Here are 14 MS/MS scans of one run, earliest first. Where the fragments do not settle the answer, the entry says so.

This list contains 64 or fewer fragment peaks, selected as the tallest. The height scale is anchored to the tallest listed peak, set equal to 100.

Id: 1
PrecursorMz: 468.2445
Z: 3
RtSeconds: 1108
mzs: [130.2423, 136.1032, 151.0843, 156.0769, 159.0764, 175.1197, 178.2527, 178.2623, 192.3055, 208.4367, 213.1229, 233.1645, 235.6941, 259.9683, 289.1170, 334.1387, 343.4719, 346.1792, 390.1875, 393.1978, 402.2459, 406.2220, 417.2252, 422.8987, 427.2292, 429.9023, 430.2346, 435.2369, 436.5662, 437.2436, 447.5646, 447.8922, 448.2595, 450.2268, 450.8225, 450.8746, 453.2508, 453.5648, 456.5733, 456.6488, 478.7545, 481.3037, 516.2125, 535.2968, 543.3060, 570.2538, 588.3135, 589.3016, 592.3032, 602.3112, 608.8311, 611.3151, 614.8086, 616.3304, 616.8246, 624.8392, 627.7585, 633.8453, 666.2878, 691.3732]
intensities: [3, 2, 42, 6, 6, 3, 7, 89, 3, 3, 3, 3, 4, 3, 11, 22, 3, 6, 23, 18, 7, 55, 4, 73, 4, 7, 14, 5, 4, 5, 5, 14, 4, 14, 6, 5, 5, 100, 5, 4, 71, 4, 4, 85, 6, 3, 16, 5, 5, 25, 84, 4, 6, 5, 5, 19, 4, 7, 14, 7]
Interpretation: DAFLSSKGRHER [90%]
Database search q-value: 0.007
Explained peaks:
y1	175.12
y7++	435.24
y8++	478.75
y9++	535.30
y10++	608.83
y10+++	406.22
y11+++	429.90
b3	334.14
b11++	614.81
a2	159.08

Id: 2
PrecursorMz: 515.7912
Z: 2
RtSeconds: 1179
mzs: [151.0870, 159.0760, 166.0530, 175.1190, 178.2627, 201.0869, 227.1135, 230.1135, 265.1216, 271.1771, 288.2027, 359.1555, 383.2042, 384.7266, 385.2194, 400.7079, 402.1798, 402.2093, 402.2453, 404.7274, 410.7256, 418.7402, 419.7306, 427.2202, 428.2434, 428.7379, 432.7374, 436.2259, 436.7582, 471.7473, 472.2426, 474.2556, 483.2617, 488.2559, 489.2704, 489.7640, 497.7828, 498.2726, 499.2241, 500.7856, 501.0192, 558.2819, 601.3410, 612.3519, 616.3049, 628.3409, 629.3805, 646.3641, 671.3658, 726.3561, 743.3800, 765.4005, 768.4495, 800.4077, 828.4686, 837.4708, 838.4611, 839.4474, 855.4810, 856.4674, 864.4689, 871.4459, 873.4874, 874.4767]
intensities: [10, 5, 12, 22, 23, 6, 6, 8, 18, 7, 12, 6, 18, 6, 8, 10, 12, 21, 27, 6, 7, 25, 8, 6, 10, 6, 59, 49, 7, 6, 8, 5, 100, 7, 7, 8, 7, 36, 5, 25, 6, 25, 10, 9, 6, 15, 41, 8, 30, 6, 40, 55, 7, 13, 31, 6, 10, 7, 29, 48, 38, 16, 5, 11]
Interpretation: GVANRSASIR [65%]; alternatively SAGLSGRNLR [15%]
The evidence is split between these peptides.
Explained peaks (top candidate):
y1	175.12
y2	288.20
y8	874.48
b5	498.27
b8	743.38
b9	856.47
b9++	428.74
y2-NH3	271.18
b8-NH3	726.36
b9-H2O	838.46
b9-NH3	839.45
b9-H2O++	419.73
a9	828.47
Apparently also in the isolation window: SAAELRHVM(ox) (2+), giving b2 159.08, y1 166.05, b3 230.11, y2 265.12, b4 359.16, y3 402.18, b5 472.24, y4 558.28, b6 628.34, y5 671.37, b7 765.40, y6 800.41, b8 864.47, y7 871.45

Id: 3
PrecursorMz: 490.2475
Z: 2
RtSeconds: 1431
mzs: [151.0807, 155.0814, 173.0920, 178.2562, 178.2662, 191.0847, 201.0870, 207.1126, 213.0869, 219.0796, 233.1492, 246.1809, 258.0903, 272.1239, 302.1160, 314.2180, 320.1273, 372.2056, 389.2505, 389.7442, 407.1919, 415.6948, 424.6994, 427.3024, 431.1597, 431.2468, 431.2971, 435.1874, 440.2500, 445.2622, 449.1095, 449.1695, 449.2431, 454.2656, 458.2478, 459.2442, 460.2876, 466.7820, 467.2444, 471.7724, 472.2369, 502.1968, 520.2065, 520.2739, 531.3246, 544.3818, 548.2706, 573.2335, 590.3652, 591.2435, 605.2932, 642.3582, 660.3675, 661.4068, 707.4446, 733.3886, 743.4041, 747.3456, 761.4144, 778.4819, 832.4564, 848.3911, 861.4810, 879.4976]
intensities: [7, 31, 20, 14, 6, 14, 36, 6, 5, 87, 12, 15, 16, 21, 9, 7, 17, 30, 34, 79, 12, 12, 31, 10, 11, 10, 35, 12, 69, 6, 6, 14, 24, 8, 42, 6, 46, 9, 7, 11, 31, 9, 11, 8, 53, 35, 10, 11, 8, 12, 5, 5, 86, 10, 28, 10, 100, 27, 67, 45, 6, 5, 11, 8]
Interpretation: M(ox)ATEAARTL [99%]
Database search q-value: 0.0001
Explained peaks:
y2	233.15
y3	389.25
y4	460.29
y5	531.32
y6	660.37
y7	761.41
y8	832.46
b2	219.08
b3	320.13
b4	449.17
b5	520.21
b6	591.24
b7	747.35
b8	848.39
b8++	424.70
y6-H2O	642.36
y7-H2O	743.40
y7-H2O++	372.21
b2-CH4SO	155.08
b3-H2O	302.12
b4-H2O	431.16
b5-H2O	502.20
b6-H2O	573.23
b8-H2O++	415.69
a2	191.08
prec-CH4SO++	458.25
int. AT	173.09
Apparently also in the isolation window: AEAYLGKKV (2+), giving b2 201.09, y2 246.18, b3 272.12, y4 431.30, b4 435.19, y5 544.38, b5 548.27, b6 605.29, y6 707.44, b7 733.39, y7 778.48, b8 861.48

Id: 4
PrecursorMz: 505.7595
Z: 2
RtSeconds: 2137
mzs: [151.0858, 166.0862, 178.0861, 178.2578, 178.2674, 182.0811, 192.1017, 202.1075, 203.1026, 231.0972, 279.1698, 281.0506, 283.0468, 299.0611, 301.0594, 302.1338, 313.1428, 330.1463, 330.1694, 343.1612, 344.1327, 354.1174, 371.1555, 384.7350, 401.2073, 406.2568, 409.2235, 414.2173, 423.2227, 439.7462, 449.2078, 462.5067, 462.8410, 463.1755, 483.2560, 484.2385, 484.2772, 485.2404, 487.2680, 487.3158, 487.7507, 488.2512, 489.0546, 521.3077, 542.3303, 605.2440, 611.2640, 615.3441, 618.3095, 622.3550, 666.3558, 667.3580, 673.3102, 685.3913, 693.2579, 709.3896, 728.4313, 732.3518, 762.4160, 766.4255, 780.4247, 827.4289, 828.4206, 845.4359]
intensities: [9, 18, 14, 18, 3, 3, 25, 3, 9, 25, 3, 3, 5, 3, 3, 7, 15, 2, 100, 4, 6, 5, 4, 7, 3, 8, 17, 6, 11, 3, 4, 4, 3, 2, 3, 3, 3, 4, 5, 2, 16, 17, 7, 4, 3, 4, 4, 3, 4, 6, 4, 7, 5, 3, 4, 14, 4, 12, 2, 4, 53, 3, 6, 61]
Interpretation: TEASTKNIF [99%]
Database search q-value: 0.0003
Explained peaks:
y1	166.09
y2	279.17
y4	521.31
y5	622.36
y6	709.39
y7	780.42
b2	231.10
b3	302.13
b6	618.31
b7	732.35
b8	845.44
b8++	423.22
y7-H2O	762.42
b4-H2O	371.16
b8-H2O	827.43
b8-H2O++	414.22
a2	203.10

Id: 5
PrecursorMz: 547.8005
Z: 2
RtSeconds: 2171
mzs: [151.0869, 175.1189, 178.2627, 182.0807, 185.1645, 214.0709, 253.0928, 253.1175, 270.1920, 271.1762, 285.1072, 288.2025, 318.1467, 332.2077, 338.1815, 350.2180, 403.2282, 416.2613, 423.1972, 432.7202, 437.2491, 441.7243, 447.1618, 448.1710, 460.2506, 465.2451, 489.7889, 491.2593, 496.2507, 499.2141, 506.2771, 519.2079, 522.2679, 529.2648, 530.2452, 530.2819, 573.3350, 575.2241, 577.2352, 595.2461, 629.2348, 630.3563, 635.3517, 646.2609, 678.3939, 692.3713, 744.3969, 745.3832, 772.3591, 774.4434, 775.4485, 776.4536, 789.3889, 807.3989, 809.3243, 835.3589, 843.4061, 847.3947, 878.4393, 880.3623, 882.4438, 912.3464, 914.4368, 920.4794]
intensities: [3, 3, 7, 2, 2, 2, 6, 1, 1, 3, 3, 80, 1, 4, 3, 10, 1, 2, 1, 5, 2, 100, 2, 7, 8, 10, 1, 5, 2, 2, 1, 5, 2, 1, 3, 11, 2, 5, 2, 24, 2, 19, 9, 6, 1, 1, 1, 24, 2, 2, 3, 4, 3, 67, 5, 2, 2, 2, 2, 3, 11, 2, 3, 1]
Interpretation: LVHDGLGDLR [99%]
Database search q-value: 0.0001
Explained peaks:
y1	175.12
y2	288.20
y3	403.23
y4	460.25
y5	573.34
y6	630.36
y7	745.38
y8	882.44
y8++	441.72
y9++	491.26
b3	350.22
b4	465.25
b5	522.27
b6	635.35
b7	692.37
b8	807.40
b9	920.48
y2-H2O	270.19
y2-NH3	271.18
y8-H2O++	432.72
b3-H2O	332.21
b8-H2O	789.39
a2	185.16
a4	437.25
int. HD	253.09
int. HDGL	423.20

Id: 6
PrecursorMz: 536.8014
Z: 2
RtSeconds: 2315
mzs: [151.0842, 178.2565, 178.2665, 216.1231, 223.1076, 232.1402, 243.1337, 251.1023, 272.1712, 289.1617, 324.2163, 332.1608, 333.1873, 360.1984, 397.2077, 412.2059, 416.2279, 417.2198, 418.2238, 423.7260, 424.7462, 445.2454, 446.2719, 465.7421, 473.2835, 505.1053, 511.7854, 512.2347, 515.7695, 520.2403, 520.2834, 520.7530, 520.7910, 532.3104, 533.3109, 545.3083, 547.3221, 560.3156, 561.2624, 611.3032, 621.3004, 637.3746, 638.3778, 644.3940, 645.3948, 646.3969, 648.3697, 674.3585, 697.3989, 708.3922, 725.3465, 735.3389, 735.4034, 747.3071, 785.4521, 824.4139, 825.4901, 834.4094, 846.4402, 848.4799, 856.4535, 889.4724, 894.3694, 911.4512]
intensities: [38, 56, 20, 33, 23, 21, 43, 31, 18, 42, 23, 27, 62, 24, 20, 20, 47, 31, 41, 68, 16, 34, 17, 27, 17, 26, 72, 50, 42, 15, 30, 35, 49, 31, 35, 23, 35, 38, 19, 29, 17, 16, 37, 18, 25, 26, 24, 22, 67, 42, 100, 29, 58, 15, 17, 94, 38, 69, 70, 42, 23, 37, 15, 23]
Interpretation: MTVPVKQGGR [90%]
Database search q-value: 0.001
Explained peaks:
y2	232.14
y3	289.16
y4	417.22
y5	545.31
y6	644.39
b3	332.16
b6-H2O	638.38

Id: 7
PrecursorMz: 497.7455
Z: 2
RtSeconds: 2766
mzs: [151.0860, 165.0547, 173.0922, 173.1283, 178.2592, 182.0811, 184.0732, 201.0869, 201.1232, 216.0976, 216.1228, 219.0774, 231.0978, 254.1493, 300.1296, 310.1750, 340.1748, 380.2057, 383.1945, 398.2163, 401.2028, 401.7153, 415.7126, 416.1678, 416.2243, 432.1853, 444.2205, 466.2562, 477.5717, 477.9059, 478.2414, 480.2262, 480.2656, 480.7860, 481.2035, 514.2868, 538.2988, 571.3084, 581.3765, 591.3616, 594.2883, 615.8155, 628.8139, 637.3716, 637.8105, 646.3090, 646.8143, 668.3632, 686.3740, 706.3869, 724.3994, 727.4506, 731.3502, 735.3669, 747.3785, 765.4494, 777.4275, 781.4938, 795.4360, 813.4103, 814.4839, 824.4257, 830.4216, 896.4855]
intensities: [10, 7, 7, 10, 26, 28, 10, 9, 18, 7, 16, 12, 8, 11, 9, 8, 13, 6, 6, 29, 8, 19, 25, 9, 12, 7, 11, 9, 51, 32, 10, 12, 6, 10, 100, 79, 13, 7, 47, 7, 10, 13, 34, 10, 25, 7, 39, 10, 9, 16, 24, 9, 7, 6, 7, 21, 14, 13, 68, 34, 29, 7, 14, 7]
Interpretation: IESAIGGNAY [90%]
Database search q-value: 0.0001
Explained peaks:
y1	182.08
y5	481.20
y6	594.29
b4	401.20
b5	514.29
b6	571.31
b9	813.41
b4-H2O	383.19
int. GGNA	300.13
Apparently also in the isolation window: VTASVRLSY (2+), giving b2 201.12, y4 538.30, y6 724.40, b7 727.45, y7 795.44, y8 896.49

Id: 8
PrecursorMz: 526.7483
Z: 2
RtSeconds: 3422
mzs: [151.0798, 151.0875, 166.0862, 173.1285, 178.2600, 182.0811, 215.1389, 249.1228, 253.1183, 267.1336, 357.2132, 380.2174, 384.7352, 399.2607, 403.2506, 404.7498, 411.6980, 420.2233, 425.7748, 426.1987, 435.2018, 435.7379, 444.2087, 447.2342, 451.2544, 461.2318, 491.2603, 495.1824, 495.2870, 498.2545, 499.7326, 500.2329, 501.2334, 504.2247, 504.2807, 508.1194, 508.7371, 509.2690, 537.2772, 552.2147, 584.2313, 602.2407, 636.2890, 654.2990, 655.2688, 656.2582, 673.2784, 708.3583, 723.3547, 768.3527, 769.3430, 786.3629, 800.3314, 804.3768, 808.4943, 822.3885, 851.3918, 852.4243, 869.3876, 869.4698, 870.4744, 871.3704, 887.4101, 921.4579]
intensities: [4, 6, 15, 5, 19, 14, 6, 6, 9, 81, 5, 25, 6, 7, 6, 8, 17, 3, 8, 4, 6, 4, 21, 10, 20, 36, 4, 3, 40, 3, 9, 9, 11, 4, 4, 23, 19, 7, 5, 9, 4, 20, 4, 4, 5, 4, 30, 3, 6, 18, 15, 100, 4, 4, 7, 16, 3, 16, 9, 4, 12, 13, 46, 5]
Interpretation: EENGTAAITF [90%]
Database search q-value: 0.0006
Explained peaks:
y1	166.09
y2	267.13
y3	380.22
y4	451.25
b6	602.24
b7	673.28
b8	786.36
b9	887.41
y2-H2O	249.12
y5-H2O	504.28
b6-H2O	584.23
b7-H2O	655.27
b7-NH3	656.26
b8-H2O	768.35
b8-NH3	769.34
int. IT	215.14
int. TAAI	357.21

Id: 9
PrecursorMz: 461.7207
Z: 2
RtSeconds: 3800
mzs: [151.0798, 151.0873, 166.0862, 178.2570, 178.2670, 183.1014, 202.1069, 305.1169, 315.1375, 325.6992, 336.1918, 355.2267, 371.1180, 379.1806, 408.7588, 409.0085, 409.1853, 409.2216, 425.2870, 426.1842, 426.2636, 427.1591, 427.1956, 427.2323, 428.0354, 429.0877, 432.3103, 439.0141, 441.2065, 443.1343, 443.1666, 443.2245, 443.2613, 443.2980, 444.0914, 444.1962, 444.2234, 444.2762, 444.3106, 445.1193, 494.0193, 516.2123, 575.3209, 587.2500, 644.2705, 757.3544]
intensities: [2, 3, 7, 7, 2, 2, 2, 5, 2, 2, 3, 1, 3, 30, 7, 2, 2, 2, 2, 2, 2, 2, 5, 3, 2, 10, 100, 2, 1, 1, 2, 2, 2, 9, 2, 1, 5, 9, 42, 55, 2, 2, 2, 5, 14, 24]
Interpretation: M(ox)EAPAAGLF [90%]
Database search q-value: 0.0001
Explained peaks:
y1	166.09
y3	336.19
y6	575.32
b5	516.21
b6	587.25
b7	644.27
b8	757.35

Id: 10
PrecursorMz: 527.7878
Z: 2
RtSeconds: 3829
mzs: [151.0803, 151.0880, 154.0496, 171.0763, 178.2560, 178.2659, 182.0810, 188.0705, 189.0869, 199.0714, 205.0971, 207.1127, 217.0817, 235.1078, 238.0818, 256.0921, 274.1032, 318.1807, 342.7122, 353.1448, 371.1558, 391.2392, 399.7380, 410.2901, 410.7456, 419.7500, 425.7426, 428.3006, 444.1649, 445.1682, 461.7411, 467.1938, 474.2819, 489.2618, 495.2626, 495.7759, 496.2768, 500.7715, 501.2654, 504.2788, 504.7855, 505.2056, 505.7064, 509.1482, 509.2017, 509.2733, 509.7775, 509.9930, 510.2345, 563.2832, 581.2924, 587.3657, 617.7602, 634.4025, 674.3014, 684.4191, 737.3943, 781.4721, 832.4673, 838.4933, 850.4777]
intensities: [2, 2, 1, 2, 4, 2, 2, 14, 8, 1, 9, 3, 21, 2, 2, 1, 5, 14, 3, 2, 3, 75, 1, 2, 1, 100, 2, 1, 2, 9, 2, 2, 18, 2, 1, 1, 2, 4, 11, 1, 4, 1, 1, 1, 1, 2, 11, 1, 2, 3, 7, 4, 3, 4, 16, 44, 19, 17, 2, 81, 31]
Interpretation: SEGPPLRLW [99%]
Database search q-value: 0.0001
Explained peaks:
y1	205.10
y2	318.18
y3	474.28
y4	587.37
y5	684.42
y5++	342.71
y6	781.47
y6++	391.24
y7	838.49
y7++	419.75
b2	217.08
b3	274.10
b4	371.16
b6	581.29
b7	737.39
b8	850.48
b8++	425.74
b2-H2O	199.07
b3-H2O	256.09
b4-H2O	353.14
b6-H2O	563.28
b8-H2O	832.47
a2	189.09

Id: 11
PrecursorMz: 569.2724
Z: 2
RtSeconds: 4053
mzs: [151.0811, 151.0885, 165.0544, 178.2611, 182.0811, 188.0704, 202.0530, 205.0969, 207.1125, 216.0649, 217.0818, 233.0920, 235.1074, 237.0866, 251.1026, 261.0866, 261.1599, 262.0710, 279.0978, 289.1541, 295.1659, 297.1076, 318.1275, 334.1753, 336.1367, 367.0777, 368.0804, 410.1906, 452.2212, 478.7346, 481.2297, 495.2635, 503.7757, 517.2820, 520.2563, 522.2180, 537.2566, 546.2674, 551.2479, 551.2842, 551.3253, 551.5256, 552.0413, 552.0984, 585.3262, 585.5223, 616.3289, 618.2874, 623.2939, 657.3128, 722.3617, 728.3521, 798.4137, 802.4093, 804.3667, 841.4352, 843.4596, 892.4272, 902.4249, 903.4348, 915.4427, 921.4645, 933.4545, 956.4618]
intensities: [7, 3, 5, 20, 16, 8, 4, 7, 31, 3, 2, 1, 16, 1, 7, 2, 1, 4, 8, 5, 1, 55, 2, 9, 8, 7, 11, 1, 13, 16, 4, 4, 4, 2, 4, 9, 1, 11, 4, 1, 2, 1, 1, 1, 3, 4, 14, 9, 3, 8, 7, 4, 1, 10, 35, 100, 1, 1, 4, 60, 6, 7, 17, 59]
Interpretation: SFVWHALDY [99%]
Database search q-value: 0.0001
Explained peaks:
y1	182.08
y2	297.11
y3	410.19
y4	481.23
y5	618.29
y6	804.37
y7	903.43
y7++	452.22
b2	235.11
b3	334.18
b4	520.26
b5	657.31
b6	728.35
b7	841.44
b8	956.46
b8++	478.73
y2-H2O	279.10
a2	207.11

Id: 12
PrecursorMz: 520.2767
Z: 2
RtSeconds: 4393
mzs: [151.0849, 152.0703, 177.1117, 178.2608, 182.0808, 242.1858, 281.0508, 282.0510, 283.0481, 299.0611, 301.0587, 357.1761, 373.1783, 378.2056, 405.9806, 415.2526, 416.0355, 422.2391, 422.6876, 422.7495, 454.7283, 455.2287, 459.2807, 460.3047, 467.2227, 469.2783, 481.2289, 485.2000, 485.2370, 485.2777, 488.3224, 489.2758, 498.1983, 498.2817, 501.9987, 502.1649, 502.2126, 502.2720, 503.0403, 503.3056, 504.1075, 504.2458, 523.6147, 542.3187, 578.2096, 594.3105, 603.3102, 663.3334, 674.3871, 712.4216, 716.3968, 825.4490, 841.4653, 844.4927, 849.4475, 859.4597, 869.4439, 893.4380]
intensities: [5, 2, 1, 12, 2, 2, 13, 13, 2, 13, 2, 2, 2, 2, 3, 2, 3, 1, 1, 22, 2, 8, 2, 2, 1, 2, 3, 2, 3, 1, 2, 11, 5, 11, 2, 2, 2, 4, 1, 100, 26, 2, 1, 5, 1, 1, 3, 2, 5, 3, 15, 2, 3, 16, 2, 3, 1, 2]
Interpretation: AIGDFVIGTF [90%]
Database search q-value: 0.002
Explained peaks:
b4	357.18
b5	504.25
b6	603.31
b7	716.40

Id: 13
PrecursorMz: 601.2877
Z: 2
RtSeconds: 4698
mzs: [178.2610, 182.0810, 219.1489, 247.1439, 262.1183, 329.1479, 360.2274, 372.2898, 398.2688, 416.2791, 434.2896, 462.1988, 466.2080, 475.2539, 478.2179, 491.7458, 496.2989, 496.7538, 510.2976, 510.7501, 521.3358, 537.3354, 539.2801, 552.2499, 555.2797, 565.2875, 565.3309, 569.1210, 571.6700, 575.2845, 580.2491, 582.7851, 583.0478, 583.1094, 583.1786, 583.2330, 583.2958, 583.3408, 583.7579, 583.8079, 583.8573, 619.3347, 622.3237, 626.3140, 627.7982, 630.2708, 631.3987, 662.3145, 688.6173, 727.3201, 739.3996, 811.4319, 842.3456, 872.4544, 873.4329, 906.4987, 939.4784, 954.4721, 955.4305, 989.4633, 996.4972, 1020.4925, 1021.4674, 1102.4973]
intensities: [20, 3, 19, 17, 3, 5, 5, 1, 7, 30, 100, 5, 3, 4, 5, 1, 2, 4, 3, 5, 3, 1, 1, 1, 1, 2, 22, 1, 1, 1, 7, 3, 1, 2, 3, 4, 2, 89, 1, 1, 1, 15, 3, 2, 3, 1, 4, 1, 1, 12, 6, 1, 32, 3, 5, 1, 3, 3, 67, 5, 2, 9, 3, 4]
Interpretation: VFLDFNHFY [99%]
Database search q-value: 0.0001
Explained peaks:
y1	182.08
y2	329.15
y3	466.21
y4	580.25
y5	727.32
y6	842.35
y7	955.43
y7++	478.22
y8	1102.50
b2	247.14
b3	360.23
b4	475.25
b5	622.32
b8	1020.49
b8++	510.75
a2	219.15

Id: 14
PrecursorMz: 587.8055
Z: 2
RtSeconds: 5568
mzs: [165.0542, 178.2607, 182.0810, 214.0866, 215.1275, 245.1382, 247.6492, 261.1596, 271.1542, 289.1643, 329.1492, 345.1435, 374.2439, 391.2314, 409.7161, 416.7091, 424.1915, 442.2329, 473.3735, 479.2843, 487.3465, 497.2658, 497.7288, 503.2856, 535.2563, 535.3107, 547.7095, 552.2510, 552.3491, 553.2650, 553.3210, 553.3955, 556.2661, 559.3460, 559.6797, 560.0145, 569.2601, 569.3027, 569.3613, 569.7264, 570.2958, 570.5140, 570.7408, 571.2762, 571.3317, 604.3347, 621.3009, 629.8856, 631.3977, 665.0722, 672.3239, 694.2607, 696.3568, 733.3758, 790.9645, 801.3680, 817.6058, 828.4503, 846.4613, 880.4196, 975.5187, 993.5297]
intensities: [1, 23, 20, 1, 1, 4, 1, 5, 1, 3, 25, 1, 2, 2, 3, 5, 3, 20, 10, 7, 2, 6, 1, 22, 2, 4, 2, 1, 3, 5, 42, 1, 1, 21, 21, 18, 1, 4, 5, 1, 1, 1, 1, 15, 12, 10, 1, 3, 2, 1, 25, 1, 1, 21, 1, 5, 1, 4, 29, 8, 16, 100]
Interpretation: IFLETELFY [99%]
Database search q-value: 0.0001
Explained peaks:
y1	182.08
y2	329.15
y3	442.23
y4	571.28
y5	672.32
y6	801.37
b2	261.16
b3	374.24
b4	503.29
b5	604.33
b6	733.38
b7	846.46
b8	993.53
y4-H2O	553.27
b7-H2O	828.45
b8-H2O	975.52

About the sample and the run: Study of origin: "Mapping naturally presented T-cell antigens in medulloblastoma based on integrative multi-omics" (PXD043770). The sample material stems from Homo sapiens. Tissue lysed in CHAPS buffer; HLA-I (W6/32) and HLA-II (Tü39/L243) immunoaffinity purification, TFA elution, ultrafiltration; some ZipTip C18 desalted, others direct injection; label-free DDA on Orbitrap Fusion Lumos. The sample: material: brain tumor tissue; clinical group: medulloblastoma; extract: HLA class I immunoprecipitation (W6/32). No digest: the peptides were measured without adding a protease. Instrument used: Orbitrap Fusion Lumos. Fragmentation used: CID.